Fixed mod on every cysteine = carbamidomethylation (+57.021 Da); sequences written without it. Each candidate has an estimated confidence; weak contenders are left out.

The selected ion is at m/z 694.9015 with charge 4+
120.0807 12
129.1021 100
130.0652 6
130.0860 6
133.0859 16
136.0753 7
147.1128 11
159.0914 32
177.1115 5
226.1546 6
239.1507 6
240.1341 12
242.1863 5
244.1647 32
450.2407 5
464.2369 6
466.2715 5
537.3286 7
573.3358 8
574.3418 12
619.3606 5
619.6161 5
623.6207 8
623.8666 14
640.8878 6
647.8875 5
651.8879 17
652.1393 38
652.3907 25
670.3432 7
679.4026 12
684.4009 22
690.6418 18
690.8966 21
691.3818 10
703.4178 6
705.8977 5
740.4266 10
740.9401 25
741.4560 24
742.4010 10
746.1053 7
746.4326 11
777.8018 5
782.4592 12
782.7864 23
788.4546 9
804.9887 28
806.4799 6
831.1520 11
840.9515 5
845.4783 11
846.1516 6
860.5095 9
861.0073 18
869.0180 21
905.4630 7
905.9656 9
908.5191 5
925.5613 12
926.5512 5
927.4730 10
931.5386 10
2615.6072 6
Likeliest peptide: GDIKQQAWIQKISELIKRPNVSPK (confident)
Monoisotopic mass: 2775.5759 Da; Mass error: +0.3 ppm; Share of listed intensity explained: 61%; Cleavages seen: 14 of 23; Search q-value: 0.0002; Protein match: Cell growth-regulating nucleolar protein (LYAR, Q9NX58); Measured neutral mass: 2775.577 Da
Peak assignments: 129.1021: y(1)-H2O+, 130.0860: y(1)-NH3+, 147.1128: y(1)+, 159.0914: Imm-W, 226.1546: y(2)-H2O+, 244.1647: y(2)+, 464.2369: b(8)++, 640.8878: y(11)++, 651.8879: y(22)++++, 652.1393: y(22)++++ M+1, 652.3907: y(22)++++ M+2, 670.3432: b(6)+, 679.4026: y(17)+++, 684.4009: y(12)++, 690.6418: precursor-NH3++++, 690.8966: precursor-NH3++++ M+1, 740.9401: y(13)++, 788.4546: y(20)+++, 804.9887: y(14)++, 831.1520: y(21)+++, 860.5095: y(15)-NH3++, 861.0073: y(15)-NH3++ M+1, 869.0180: y(15)++, 908.5191: y(8)-NH3+, 925.5613: y(8)+, 927.4730: b(8)+

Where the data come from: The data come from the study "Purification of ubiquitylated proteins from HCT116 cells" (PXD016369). The sample analysed here came from Homo sapiens. Sample details: strain: HCT116; material: cells; health: colon carcinoma; treatment: untreated; dose: 0 M; time: 0 min; extract: di-Gly peptide enrichment of TUBE-captured ubiquitylated proteins. Enzymatic digestion was performed using trypsin. Spectrometer: Q Exactive.